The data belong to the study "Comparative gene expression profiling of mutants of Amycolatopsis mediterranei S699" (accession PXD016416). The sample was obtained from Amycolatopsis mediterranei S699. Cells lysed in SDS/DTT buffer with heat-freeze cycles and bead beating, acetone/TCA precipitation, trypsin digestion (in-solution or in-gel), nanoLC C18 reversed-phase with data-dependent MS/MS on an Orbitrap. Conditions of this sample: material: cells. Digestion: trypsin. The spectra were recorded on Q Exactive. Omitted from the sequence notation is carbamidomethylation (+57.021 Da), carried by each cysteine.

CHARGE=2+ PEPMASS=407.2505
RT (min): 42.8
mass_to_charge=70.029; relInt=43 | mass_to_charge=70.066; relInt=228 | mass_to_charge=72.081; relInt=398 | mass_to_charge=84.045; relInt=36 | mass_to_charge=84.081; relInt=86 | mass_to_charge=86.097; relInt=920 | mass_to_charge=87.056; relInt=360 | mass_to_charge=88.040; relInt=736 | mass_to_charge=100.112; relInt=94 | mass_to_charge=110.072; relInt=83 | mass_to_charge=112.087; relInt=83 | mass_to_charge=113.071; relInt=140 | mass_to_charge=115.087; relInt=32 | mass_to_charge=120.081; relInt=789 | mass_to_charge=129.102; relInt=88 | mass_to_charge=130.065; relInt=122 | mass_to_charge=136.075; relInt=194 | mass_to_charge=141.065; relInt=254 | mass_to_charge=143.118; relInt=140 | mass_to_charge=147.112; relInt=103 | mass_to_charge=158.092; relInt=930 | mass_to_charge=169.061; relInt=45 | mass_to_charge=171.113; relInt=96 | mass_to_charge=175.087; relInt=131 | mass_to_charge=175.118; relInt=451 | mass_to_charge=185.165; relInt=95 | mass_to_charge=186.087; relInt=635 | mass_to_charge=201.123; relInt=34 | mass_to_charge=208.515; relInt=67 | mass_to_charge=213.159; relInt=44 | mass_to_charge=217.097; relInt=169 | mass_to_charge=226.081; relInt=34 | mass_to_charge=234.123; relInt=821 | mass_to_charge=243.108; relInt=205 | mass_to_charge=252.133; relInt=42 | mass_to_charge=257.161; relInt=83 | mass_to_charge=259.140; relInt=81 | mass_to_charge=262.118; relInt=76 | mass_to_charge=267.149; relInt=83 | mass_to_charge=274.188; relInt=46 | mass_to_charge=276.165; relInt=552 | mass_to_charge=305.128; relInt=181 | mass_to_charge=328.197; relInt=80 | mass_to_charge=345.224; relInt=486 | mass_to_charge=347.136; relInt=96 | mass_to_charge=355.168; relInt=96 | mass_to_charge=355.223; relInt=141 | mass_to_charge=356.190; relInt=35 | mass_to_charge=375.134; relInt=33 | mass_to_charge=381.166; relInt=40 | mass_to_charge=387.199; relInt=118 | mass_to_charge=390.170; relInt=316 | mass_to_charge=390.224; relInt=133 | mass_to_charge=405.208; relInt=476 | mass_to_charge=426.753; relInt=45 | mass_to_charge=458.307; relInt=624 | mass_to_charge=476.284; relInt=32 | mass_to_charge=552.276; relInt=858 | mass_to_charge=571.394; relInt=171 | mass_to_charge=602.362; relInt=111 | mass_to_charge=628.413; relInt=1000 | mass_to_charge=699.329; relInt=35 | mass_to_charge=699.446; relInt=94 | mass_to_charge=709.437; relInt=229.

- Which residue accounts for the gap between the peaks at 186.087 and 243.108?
  It works out to 57.021, which fits glycine (G) (residue mass 57.021).

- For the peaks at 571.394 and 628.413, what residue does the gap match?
  Between the peaks lies a gap of 57.019, matching glycine (G), for which the residue mass is 57.021.

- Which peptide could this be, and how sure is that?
  NAGLLAVR
Posterior probability: 99%

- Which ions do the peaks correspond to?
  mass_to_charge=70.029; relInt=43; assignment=n/a | mass_to_charge=70.066; relInt=228; assignment=n/a | mass_to_charge=72.081; relInt=398; assignment=imm(V) | mass_to_charge=84.045; relInt=36; assignment=n/a | mass_to_charge=84.081; relInt=86; assignment=n/a | mass_to_charge=86.097; relInt=920; assignment=imm(L/I) | mass_to_charge=87.056; relInt=360; assignment=a1 | mass_to_charge=88.040; relInt=736; assignment=n/a | mass_to_charge=100.112; relInt=94; assignment=n/a | mass_to_charge=110.072; relInt=83; assignment=n/a | mass_to_charge=112.087; relInt=83; assignment=imm(R-NH3) | mass_to_charge=113.071; relInt=140; assignment=n/a | mass_to_charge=115.087; relInt=32; assignment=n/a | mass_to_charge=120.081; relInt=789; assignment=n/a | mass_to_charge=129.102; relInt=88; assignment=n/a | mass_to_charge=130.065; relInt=122; assignment=n/a | mass_to_charge=136.075; relInt=194; assignment=n/a | mass_to_charge=141.065; relInt=254; assignment=n/a | mass_to_charge=143.118; relInt=140; assignment=internal-GL-CO | mass_to_charge=147.112; relInt=103; assignment=n/a | mass_to_charge=158.092; relInt=930; assignment=a2 | mass_to_charge=169.061; relInt=45; assignment=b2-NH3 | mass_to_charge=171.113; relInt=96; assignment=internal-GL | mass_to_charge=175.087; relInt=131; assignment=n/a | mass_to_charge=175.118; relInt=451; assignment=y1 | mass_to_charge=185.165; relInt=95; assignment=n/a | mass_to_charge=186.087; relInt=635; assignment=b2 | mass_to_charge=201.123; relInt=34; assignment=n/a | mass_to_charge=208.515; relInt=67; assignment=n/a | mass_to_charge=213.159; relInt=44; assignment=n/a | mass_to_charge=217.097; relInt=169; assignment=n/a | mass_to_charge=226.081; relInt=34; assignment=b3-NH3 | mass_to_charge=234.123; relInt=821; assignment=n/a | mass_to_charge=243.108; relInt=205; assignment=b3 | mass_to_charge=252.133; relInt=42; assignment=n/a | mass_to_charge=257.161; relInt=83; assignment=y2-NH3 | mass_to_charge=259.140; relInt=81; assignment=n/a | mass_to_charge=262.118; relInt=76; assignment=n/a | mass_to_charge=267.149; relInt=83; assignment=n/a | mass_to_charge=274.188; relInt=46; assignment=y2 | mass_to_charge=276.165; relInt=552; assignment=n/a | mass_to_charge=305.128; relInt=181; assignment=n/a | mass_to_charge=328.197; relInt=80; assignment=y3-NH3 | mass_to_charge=345.224; relInt=486; assignment=y3 | mass_to_charge=347.136; relInt=96; assignment=n/a | mass_to_charge=355.168; relInt=96; assignment=n/a | mass_to_charge=355.223; relInt=141; assignment=n/a | mass_to_charge=356.190; relInt=35; assignment=b4 | mass_to_charge=375.134; relInt=33; assignment=n/a | mass_to_charge=381.166; relInt=40; assignment=n/a | mass_to_charge=387.199; relInt=118; assignment=n/a | mass_to_charge=390.170; relInt=316; assignment=n/a | mass_to_charge=390.224; relInt=133; assignment=n/a | mass_to_charge=405.208; relInt=476; assignment=n/a | mass_to_charge=426.753; relInt=45; assignment=n/a | mass_to_charge=458.307; relInt=624; assignment=y4 | mass_to_charge=476.284; relInt=32; assignment=n/a | mass_to_charge=552.276; relInt=858; assignment=n/a | mass_to_charge=571.394; relInt=171; assignment=y5 | mass_to_charge=602.362; relInt=111; assignment=n/a | mass_to_charge=628.413; relInt=1000; assignment=y6 | mass_to_charge=699.329; relInt=35; assignment=n/a | mass_to_charge=699.446; relInt=94; assignment=y7 | mass_to_charge=709.437; relInt=229; assignment=n/a.

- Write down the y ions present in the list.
  y1, y2, y3, y4, y5, y6 and y7.

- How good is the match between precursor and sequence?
  -0.5 ppm, based on a calculated m/z of 407.2507.

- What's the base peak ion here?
  The ion at m/z 628.413 is y6, corresponding to the last 6 residues (GLLAVR), charge 1+.

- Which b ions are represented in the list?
  b2, b3 and b4.